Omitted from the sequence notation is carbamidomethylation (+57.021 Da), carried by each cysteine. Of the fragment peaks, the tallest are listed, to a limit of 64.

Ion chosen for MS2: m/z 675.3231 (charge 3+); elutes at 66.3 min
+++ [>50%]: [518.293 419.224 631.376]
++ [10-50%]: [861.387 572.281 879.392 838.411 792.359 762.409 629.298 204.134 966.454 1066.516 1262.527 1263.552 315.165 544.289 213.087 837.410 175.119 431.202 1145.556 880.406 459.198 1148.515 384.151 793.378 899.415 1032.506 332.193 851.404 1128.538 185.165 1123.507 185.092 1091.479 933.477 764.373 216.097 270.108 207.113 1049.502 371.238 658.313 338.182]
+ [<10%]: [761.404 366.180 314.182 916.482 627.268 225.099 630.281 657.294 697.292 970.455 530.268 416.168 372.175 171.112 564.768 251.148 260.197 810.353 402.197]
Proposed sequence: AYSHLGYSPDGNMLVSQGK
Posterior probability: 99%
PTMs: none
Matched intensity: 71%
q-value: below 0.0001
Protein: Cilia- and flagella-associated protein 44 (g.23961, A0A1B6FQT9)
Location: 176-194
Order not shown by the fragments: A1-H4, P9-D10, G18-K19
Annotation: 204.134 -> y2, 332.193 -> y3, 419.224 -> y4, 518.293 -> y5, 631.376 -> y6, 762.409 -> y7, 933.477 -> y9, 1145.556 -> y11, 459.198 -> b4, 572.281 -> b5, 629.298 -> b6, 792.359 -> b7, 879.392 -> b8, 1091.479 -> b10, 1148.515 -> b11, 1262.527 -> b12, 697.292 -> b13²⁺, 314.182 -> y3-H2O, 315.165 -> y3-NH3, 402.197 -> y4-NH3, 1128.538 -> y11-NH3, 564.768 -> y11-NH3²⁺, 861.387 -> b8-H2O, 431.202 -> b8-H2O²⁺, 207.113 -> a2, 544.289 -> a5, 764.373 -> a7, 851.404 -> a8, 171.112 -> LG internal, 185.092 -> SP internal, 213.087 -> PD internal, 216.097 -> SQ internal, 225.099 -> SH internal, 251.148 -> HL internal, 270.108 -> PDG internal, 338.182 -> SHL internal, 384.151 -> PDGN internal

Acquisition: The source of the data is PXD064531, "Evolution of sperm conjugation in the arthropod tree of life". Conditions of this sample: organism: Cuerna striata; material: spermatostyles (pooled from several males); extract: SDS-PAGE gel slice, in-gel tryptic digest; fraction: gel slice 2. Digested with trypsin. Spectra were acquired on Orbitrap Fusion Lumos.